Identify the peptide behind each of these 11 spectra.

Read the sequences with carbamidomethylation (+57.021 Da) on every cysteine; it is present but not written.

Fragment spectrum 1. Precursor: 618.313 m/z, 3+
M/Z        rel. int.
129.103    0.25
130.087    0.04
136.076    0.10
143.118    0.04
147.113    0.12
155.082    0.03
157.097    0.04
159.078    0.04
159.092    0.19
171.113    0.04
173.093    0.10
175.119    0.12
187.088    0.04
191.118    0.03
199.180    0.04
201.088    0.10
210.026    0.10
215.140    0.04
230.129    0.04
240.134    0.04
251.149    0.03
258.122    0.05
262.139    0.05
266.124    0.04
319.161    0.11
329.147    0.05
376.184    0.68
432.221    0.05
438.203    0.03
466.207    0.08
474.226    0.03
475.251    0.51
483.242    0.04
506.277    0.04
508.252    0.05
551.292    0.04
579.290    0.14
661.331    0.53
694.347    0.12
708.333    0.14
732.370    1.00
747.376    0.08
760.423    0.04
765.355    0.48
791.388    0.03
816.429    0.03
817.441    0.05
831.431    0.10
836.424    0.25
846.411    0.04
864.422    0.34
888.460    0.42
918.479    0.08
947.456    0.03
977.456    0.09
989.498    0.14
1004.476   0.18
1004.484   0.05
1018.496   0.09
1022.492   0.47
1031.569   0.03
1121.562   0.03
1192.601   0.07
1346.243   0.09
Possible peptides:
1. AEGAHLEGVTGVAWVGGDK: 0.99
Calculated monoisotopic mass: 1851.9115 Da
Bond coverage: 16 of 18
Observed mass: 1851.917 Da
Order taken from the database: A1-E2, G3-A4
Fragment ions:
147.11: y1
262.14: y2
319.16: y3
376.18: y4
475.25: y5
661.33: y6
732.37: y7
831.43: y8
888.46: y9
201.09: b2
329.15: b4
466.21: b5
579.29: b6
708.33: b7
765.36: b8
864.42: b9
483.24: b10^2
1022.49: b11
1121.56: b12
1192.60: b13
129.10: y1-H2O
130.09: y1-NH3
846.41: b9-H2O
947.46: b10-H2O
1004.48: b11-H2O
173.09: a2
551.29: a6
836.42: a9
143.12: VA-CO internal
157.10: GV internal
159.08: TG internal
171.11: VA internal
230.13: AW-CO internal
251.15: HL internal
258.12: AW internal
266.12: GAH internal
159.09: W immonium

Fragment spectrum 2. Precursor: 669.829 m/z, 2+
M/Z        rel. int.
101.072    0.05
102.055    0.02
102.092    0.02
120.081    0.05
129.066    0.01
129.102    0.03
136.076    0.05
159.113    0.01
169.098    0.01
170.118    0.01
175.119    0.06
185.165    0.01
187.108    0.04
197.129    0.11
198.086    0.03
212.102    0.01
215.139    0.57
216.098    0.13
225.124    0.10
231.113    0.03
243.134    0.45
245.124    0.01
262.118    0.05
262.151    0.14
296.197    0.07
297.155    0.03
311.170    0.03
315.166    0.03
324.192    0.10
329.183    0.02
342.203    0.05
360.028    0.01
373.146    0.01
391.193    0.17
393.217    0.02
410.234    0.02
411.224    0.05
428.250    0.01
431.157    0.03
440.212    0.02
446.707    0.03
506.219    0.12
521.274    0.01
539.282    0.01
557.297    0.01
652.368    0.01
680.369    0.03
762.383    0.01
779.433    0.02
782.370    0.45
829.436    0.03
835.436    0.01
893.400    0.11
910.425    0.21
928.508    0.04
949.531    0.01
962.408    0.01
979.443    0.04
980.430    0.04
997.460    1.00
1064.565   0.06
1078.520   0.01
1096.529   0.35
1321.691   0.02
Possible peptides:
1. ELVSQIYDESR: 0.99
Calculated monoisotopic mass: 1337.6463 Da
Bond coverage: 8 of 10
Observed mass: 1337.643 Da
Order taken from the database: E1-L2, I6-Y7
Fragment ions:
175.12: y1
262.15: y2
391.19: y3
506.22: y4
782.37: y6
910.43: y7
997.46: y8
1096.53: y9
243.13: b2
342.20: b3
557.30: b5
245.12: y2-NH3
893.40: y7-NH3
446.71: y7-H2O^2
979.44: y8-H2O
980.43: y8-NH3
1078.52: y9-H2O
225.12: b2-H2O
324.19: b3-H2O
411.22: b4-H2O
539.28: b5-H2O
652.37: b6-H2O
102.06: a1
215.14: a2
159.11: VS-CO internal
169.10: VS-H2O internal
187.11: VS internal
198.09: SQ-H2O internal
216.10: SQ internal
297.16: VSQ-H2O internal
311.17: SQI-H2O internal
315.17: VSQ internal
329.18: SQI internal
428.25: LVSQ internal
101.07: Q immonium
136.08: Y immonium

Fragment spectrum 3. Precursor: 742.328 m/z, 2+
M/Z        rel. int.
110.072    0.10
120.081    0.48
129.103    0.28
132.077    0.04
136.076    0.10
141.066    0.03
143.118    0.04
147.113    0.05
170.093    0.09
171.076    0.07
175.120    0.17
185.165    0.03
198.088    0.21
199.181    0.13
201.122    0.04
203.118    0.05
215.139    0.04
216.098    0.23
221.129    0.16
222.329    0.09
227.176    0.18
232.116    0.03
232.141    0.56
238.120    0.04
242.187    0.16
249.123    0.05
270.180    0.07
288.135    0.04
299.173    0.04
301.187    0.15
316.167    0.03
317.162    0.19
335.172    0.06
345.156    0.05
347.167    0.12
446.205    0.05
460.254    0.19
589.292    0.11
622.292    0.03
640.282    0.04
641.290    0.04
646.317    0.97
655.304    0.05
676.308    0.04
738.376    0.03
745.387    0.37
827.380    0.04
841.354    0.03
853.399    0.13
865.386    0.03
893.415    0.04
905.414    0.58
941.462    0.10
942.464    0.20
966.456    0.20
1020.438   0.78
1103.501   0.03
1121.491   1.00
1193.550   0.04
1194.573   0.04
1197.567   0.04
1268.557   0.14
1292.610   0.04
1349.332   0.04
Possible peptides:
1. GGTFTDCVGELDGR: 0.99
Calculated monoisotopic mass: 1482.6409 Da
Bond coverage: 11 of 13
Protein: 5-oxoprolinase (BJF96_g2680, A0A2J8EXZ9)
Location: 18-31
Observed mass: 1482.641 Da
Order taken from the database: G1-T3
Fragment ions:
175.12: y1
232.14: y2
347.17: y3
460.25: y4
589.29: y5
646.32: y6
745.39: y7
905.41: y8
1020.44: y9
1121.49: y10
1268.56: y11
216.10: b3
676.31: y12-H2O^2
198.09: b3-H2O
345.16: b4-H2O
446.21: b5-H2O
221.13: TF-CO internal
249.12: TF internal
120.08: F immonium

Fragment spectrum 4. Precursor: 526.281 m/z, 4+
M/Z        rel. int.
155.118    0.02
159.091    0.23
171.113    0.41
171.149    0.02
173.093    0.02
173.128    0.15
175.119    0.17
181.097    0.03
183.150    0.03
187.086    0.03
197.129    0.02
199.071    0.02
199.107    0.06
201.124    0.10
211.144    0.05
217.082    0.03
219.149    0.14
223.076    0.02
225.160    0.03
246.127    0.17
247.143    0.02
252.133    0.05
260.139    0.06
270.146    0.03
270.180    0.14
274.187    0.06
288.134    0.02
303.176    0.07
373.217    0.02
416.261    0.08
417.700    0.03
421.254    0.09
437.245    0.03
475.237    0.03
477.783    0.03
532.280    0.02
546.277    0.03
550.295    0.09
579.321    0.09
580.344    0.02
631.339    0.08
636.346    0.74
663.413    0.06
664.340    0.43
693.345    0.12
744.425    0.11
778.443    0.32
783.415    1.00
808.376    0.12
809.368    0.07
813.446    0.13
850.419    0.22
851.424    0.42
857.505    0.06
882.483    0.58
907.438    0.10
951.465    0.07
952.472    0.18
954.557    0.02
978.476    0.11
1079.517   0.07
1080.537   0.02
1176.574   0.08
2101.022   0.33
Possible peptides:
1. KVQQLSELPTAVDFAHYR: 0.90
Calculated monoisotopic mass: 2101.0956 Da
Bond coverage: 10 of 17
Protein: ATP synthase subunit d, mitochondrial (BJF96_g8769, A0A2J8CPM4)
Location: 42-59
Observed mass: 2101.095 Da
Order taken from the database: K1-E7, H16-Y17
Fragment ions:
175.12: y1
475.24: y3
546.28: y4
693.35: y5
808.38: y6
907.44: y7
978.48: y8
1079.52: y9
1176.57: y10
813.45: b7
211.14: b2-NH3
580.34: b5-NH3

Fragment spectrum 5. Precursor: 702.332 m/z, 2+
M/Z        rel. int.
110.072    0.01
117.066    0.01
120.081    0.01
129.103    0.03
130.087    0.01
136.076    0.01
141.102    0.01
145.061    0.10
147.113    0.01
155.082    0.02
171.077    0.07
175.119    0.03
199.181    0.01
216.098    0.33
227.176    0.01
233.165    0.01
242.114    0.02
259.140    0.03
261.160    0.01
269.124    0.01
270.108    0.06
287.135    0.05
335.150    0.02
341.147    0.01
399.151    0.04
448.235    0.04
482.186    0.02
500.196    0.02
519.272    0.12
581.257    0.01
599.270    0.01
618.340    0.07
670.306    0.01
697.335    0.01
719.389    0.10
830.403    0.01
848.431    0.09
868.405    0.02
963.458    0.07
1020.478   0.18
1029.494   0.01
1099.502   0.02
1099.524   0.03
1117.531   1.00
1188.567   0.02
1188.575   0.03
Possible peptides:
1. SGAAPGDETVALCR: 0.99
Calculated monoisotopic mass: 1402.6511 Da
Bond coverage: 12 of 13
Observed mass: 1402.649 Da
Order taken from the database: S1-G2
Fragment ions:
175.12: y1
335.15: y2
448.24: y3
519.27: y4
618.34: y5
719.39: y6
848.43: y7
963.46: y8
1020.48: y9
1117.53: y10
1188.57: y11
145.06: b2
216.10: b3
287.14: b4
1099.52: y10-H2O
269.12: b4-H2O
117.07: a2
259.14: a4
155.08: PG internal
270.11: PGD internal
341.15: APGD internal
399.15: PGDE internal
500.20: PGDET internal
599.27: PGDETV internal

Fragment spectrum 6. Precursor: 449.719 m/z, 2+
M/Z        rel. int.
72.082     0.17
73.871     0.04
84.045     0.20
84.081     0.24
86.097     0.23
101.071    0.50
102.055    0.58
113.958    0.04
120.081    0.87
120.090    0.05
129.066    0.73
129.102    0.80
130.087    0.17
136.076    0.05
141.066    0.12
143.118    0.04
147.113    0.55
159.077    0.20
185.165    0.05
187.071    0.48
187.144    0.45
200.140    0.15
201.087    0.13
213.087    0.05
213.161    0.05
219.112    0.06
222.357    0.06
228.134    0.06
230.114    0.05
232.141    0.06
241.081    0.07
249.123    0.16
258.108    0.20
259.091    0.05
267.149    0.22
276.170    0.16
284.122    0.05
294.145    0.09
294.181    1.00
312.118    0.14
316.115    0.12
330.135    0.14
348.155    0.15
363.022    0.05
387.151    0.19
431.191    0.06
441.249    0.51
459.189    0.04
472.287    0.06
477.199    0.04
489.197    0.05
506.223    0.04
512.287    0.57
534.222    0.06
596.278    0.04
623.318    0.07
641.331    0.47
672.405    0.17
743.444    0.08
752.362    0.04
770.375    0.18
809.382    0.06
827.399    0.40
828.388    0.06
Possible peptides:
1. AGEEAFFK: 0.99
Calculated monoisotopic mass: 897.4232 Da
Bond coverage: 7 of 7
Protein: 60S ribosomal protein L6 (BJF96_g4829, A0A2J8C4L0)
Location: 139-146
Observed mass: 897.423 Da
Order taken from the database: none
Fragment ions:
147.11: y1
294.18: y2
441.25: y3
512.29: y4
641.33: y5
770.38: y6
827.40: y7
129.07: b2
258.11: b3
387.15: b4
129.10: y1-H2O
130.09: y1-NH3
276.17: y2-H2O
623.32: y5-H2O
752.36: y6-H2O
809.38: y7-H2O
101.07: a2
230.11: a3
159.08: GE-CO internal
187.07: GE internal
201.09: EA internal
219.11: AF internal
241.08: EE-H2O internal
259.09: EE internal
316.12: GEE internal
348.16: EAF internal
477.20: EEAF internal
84.05: E-H2O immonium
84.08: K-NH3 immonium
102.06: E immonium
120.08: F immonium

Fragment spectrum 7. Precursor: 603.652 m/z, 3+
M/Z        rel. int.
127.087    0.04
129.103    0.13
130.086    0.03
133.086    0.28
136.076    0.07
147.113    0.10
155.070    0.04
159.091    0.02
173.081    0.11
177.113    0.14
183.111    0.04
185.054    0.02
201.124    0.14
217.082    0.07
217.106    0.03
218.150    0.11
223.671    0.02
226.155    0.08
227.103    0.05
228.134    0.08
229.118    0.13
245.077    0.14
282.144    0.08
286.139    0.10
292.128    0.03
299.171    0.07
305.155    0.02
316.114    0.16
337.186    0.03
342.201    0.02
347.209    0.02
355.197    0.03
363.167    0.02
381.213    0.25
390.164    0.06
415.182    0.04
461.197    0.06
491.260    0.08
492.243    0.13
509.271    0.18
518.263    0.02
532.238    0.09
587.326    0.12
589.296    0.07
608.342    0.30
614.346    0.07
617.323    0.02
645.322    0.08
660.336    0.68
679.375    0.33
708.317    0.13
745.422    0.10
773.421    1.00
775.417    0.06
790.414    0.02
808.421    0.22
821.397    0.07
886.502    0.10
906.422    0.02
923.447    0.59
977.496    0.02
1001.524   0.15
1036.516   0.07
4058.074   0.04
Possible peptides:
1. KPEYAALIDEAVQYAK: 0.99
Calculated monoisotopic mass: 1807.9356 Da
Bond coverage: 14 of 15
Protein: Transaldolase (BJF96_g5255, A0A444RSW9)
Location: 46-61
Observed mass: 1807.934 Da
Order taken from the database: K1-P2
Fragment ions:
147.11: y1
218.15: y2
381.21: y3
509.27: y4
608.34: y5
679.38: y6
808.42: y7
923.45: y8
226.16: b2
355.20: b3
518.26: b4
589.30: b5
660.34: b6
773.42: b7
886.50: b8
1001.52: b9
129.10: y1-H2O
130.09: y1-NH3
201.12: y2-NH3
491.26: y4-H2O
492.24: y4-NH3
790.41: y7-H2O
906.42: y8-NH3
337.19: b3-H2O
745.42: a7
217.08: DE-CO internal
227.10: PE internal
228.13: VQ internal
229.12: ID internal
245.08: DE internal
292.13: QY internal
299.17: AVQ internal
316.11: DEA internal
342.20: LID internal
363.17: QYA internal
390.16: PEY internal
415.18: DEAV internal
532.24: PEYAA internal
645.32: PEYAAL internal
136.08: Y immonium

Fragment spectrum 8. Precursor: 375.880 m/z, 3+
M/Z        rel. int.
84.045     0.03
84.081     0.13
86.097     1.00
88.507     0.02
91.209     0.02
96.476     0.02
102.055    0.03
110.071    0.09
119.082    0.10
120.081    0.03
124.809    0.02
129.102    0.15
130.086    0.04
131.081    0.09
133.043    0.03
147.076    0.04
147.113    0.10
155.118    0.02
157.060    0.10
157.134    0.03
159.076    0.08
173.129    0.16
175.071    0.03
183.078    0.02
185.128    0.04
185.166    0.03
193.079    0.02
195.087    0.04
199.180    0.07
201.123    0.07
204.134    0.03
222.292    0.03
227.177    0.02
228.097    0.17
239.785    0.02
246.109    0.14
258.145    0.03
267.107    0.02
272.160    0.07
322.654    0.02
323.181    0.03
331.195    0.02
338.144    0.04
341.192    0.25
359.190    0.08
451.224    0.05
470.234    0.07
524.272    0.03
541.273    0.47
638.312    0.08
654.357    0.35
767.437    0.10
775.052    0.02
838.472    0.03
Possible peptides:
1. LSSALIAEHGK: 0.99
Calculated monoisotopic mass: 1124.6190 Da
Bond coverage: 9 of 10
Protein: Activator of Hsp90 ATPase AHSA1-like N-terminal domain-containing protein (BJF96_g2998, A0A2J8EUH5)
Location: 136-146
Observed mass: 1124.618 Da
Order taken from the database: L1-S2
Fragment ions:
147.11: y1
204.13: y2
341.19: y3
470.23: y4
541.27: y5
654.36: y6
767.44: y7
838.47: y8
201.12: b2
359.19: b4
129.10: y1-H2O
130.09: y1-NH3
323.18: y3-H2O
173.13: a2
331.20: a4
131.08: SA-CO internal
147.08: SS-CO internal
157.06: SS-H2O internal
157.13: AL-CO internal
159.08: SA internal
175.07: SS internal
185.13: AL internal
195.09: HG internal
199.18: LI-CO internal
227.18: LI internal
228.10: SSA-H2O internal
246.11: SSA internal
267.11: EH internal
272.16: SAL internal
338.14: AEH internal
84.05: E-H2O immonium
84.08: K-NH3 immonium
86.10: L/I immonium
102.06: E immonium
110.07: H immonium

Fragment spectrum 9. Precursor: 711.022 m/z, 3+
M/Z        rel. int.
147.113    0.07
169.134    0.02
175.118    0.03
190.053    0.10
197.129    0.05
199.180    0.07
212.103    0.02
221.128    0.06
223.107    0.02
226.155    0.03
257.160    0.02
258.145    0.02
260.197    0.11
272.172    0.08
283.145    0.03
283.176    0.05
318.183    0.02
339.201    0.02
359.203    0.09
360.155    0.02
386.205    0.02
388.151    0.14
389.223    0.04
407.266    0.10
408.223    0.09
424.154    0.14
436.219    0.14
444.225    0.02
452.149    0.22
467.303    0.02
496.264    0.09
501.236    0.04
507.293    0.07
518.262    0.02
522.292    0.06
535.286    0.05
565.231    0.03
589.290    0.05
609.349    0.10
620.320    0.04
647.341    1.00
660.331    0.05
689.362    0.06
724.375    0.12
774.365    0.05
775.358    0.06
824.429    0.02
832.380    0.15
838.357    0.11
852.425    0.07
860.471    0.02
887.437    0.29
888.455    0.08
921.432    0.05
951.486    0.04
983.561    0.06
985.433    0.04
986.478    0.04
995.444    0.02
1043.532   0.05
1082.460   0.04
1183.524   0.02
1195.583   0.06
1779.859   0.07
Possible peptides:
1. FGLAQKPVAAYFGM[Oxidation]EDGSVK: 0.90
Calculated monoisotopic mass: 2130.0456 Da
Bond coverage: 6 of 19
Observed mass: 2130.044 Da
Order taken from the database: F1-L3, Q5-A10, G13-V19
Fragment ions:
147.11: y1
838.36: y8
985.43: y9
318.18: b3
389.22: b4
983.56: b10
647.34: b12^2
774.37: y8-CH4SO
921.43: y9-CH4SO
339.20: PVAA internal

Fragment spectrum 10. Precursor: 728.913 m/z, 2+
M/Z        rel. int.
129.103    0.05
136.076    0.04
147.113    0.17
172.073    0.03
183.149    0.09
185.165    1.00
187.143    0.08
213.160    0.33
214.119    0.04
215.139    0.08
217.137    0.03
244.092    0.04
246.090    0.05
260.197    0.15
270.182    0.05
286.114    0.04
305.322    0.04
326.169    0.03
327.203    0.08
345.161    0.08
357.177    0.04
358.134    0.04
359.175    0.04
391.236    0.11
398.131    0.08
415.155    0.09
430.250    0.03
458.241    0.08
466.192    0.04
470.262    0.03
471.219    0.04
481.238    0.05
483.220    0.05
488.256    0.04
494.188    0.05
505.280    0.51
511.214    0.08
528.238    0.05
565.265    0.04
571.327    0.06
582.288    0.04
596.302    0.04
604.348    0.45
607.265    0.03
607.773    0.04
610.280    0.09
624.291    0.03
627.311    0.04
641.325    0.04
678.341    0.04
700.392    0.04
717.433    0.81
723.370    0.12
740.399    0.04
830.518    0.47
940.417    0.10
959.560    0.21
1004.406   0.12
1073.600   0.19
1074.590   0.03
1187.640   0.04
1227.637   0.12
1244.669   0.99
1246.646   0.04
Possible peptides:
1. LVGNNEILVNMIK: 0.99
Calculated monoisotopic mass: 1455.8119 Da
Bond coverage: 11 of 12
Observed mass: 1455.811 Da
Order taken from the database: L1-V2
Fragment ions:
147.11: y1
260.20: y2
391.24: y3
505.28: y4
604.35: y5
717.43: y6
830.52: y7
959.56: y8
1073.60: y9
1187.64: y10
1244.67: y11
213.16: b2
270.18: b3
627.31: b6
740.40: b7
129.10: y1-H2O
488.26: y4-NH3
1227.64: y11-NH3
481.24: b5-NH3
610.28: b6-NH3
723.37: b7-NH3
185.17: a2
172.07: GN internal
214.12: VN internal
244.09: NE internal
246.09: NM internal
286.11: GNN internal
327.20: LVN internal
345.16: VNM internal
357.18: NEI internal
358.13: NNE internal
359.18: NMI internal
415.16: GNNE internal
458.24: LVNM internal
470.26: NEIL internal
471.22: NNEI internal

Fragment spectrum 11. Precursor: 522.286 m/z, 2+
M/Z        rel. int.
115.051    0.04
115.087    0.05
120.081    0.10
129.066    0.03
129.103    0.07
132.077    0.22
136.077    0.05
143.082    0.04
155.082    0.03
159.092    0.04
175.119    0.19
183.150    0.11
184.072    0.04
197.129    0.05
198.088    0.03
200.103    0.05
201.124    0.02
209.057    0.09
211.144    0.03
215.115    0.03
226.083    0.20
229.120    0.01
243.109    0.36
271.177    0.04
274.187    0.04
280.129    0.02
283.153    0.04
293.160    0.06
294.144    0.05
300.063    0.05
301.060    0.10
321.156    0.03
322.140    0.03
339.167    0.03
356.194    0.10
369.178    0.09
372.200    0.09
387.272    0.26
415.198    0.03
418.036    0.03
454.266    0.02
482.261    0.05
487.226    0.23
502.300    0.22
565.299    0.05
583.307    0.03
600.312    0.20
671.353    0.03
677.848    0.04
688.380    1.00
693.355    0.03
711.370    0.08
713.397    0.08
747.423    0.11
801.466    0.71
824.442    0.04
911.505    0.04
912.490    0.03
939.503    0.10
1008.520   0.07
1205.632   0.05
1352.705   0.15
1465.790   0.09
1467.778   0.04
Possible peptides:
1. NQIWDLVR: 0.99
Calculated monoisotopic mass: 1042.5560 Da
Bond coverage: 6 of 7
Observed mass: 1042.557 Da
Order taken from the database: N1-Q2
Fragment ions:
175.12: y1
274.19: y2
387.27: y3
502.30: y4
688.38: y5
801.47: y6
243.11: b2
356.19: b3
671.35: y5-NH3
911.51: y7-H2O
912.49: y7-NH3
226.08: b2-NH3
339.17: b3-NH3
215.12: a2
201.12: DL-CO internal
229.12: DL internal
415.20: IWD internal
159.09: W immonium

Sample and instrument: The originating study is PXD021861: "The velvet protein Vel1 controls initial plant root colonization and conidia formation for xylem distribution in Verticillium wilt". This one is from Verticillium dahliae JR2. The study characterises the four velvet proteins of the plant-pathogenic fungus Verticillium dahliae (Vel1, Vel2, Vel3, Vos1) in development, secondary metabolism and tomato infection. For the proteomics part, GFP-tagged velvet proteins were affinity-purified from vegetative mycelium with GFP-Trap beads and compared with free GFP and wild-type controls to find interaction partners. Mycelium grown 72 h in potato dextrose medium; lysate GFP-Trap pull-down, glycine elution, chloroform-methanol precipitation, RapiGest, trypsin digestion, StageTip cleanup; nanoLC on PepMap C18 50 cm column, Q Exactive HF, HCD, label-free quantification. Peptides were generated by digestion with trypsin. Which instrument? Q Exactive HF. Fragment m/z values are singly charged equivalents where a charge could be assigned, and as recorded otherwise.